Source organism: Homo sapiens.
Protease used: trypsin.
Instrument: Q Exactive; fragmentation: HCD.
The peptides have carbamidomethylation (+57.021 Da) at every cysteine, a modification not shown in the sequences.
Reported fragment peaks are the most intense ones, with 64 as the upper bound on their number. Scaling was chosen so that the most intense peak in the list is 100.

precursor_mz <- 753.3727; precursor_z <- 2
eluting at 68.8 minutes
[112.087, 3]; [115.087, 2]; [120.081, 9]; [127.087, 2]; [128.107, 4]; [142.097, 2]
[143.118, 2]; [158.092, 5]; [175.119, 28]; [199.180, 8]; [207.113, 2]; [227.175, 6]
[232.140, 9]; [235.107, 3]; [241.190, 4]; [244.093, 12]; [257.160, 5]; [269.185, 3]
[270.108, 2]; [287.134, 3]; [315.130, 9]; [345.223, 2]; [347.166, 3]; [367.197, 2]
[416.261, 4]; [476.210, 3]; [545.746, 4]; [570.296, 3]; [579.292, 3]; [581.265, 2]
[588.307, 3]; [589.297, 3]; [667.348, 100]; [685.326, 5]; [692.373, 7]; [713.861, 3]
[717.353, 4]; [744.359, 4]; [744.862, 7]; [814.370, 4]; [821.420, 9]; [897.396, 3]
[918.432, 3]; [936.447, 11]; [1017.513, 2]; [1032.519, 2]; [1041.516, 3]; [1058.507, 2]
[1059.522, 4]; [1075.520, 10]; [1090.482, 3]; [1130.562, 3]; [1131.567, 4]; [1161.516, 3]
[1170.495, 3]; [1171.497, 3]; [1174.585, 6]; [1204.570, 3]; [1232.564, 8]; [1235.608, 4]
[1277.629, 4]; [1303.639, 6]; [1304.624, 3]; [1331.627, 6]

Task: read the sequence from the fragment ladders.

The neutral mass of the precursor (m/z 753.3727, 2+) is 1504.731 Da.

Stepping through the y ions from the C-terminus, beginning from water plus a proton (19.018):
y1 175.119: +156.101 = R
y3 345.223: +170.104 = perhaps A + V, or G + L/I (order unknown)
y4 416.261: +71.038 = A
y5 579.292: +163.031 = M(+31.99)
y6 692.373: +113.081 = L/I
y7 821.420: +129.047 = E
y8 936.447: +115.027 = D
Last y ion to MH+: 569.29 = an open gap

From the N-terminus, the b series, with one proton (1.007) as its origin:
b 244.093: +243.086 = perhaps D + Q, or E + N, or G + W (order unknown)
b 315.130: +71.037 = A
b 570.296: +255.166 = perhaps R + V (order unknown)
b 685.326: +115.030 = D
b 814.370: +129.044 = E
b 1090.482: +276.112 = perhaps E + F (order unknown)
b 1161.516: +71.034 = A
b 1232.564: +71.048 = A
b 1331.627: +99.063 = V
End of the b ladder to MH+ - H2O: 156.10 = R

The steps fix <gap 243.086>A<gap 255.166>DELM(diox)AAVR, where a mass stands for residues that they leave open. I and L are not distinguished.

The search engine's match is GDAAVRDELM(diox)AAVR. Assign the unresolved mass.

The gap of 243.086 is GDA, calculated 243.086.
The gap of 255.166 is VR, calculated 255.170.
Whole peptide: calculated 1504.730 Da, measured 1504.731.

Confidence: 0.90
Peak labels: 175.119: y1 | 345.223: y3 | 416.261: y4 | 579.292: y5 | 692.373: y6 | 821.420: y7 | 936.447: y8 | 667.348: y12++ | 244.093: b3 | 315.130: b4 | 570.296: b6 | 685.326: b7 | 814.370: b8 | 1090.482: b10 | 545.746: b10++ | 1161.516: b11 | 581.265: b11++ | 1232.564: b12 | 1331.627: b13 | 158.092: y1-NH3 | 257.160: y2-NH3 | 918.432: y8-H2O | 1075.520: y9-NH3 | 1174.585: y10-NH3 | 287.134: a4 | 744.359: precursor-H2O++ | 744.862: precursor-NH3++ | 112.087: imm. R-NH3